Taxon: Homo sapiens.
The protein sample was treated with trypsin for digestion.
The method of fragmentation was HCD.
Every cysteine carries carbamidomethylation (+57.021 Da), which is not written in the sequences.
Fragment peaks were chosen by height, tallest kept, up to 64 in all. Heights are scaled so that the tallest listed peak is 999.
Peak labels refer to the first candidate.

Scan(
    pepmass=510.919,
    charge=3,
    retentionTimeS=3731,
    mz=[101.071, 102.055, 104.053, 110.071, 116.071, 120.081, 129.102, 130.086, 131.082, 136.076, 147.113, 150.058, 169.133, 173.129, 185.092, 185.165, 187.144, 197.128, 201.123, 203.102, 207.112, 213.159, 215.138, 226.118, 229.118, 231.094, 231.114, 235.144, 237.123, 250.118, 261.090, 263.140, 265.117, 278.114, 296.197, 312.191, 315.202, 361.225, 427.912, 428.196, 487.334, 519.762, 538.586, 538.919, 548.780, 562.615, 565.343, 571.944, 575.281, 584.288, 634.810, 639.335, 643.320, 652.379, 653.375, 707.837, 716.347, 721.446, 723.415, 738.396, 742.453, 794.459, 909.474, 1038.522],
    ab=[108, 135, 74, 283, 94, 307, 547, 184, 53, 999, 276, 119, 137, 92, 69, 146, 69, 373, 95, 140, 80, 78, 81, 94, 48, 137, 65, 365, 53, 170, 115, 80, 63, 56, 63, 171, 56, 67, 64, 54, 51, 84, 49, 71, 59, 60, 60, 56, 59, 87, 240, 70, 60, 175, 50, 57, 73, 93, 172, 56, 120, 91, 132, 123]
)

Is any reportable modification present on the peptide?
None.

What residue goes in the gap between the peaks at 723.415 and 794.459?
The two peaks differ by 71.044; this matches alanine (A), residue mass 71.037.

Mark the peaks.
102.055 imm. E, 129.102 y1-H2O, 130.086 y1-NH3, 136.076 imm. Y, 147.113 y1, 235.144 a2, 263.140 b2, 519.762 y9(2+), 565.343 y4, 575.281 y10-H2O(2+), 584.288 y10(2+), 634.810 y11(2+), 652.379 y5, 707.837 y12-NH3(2+), 716.347 y12(2+), 723.415 y6, 794.459 y7, 909.474 y8, 1038.522 y9

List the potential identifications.
1. VYTEEDAASYVRK, confident

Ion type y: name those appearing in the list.
y1, y4, y5, y6, y7, y8, y9, y10, y11 and y12.

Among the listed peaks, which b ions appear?
b2.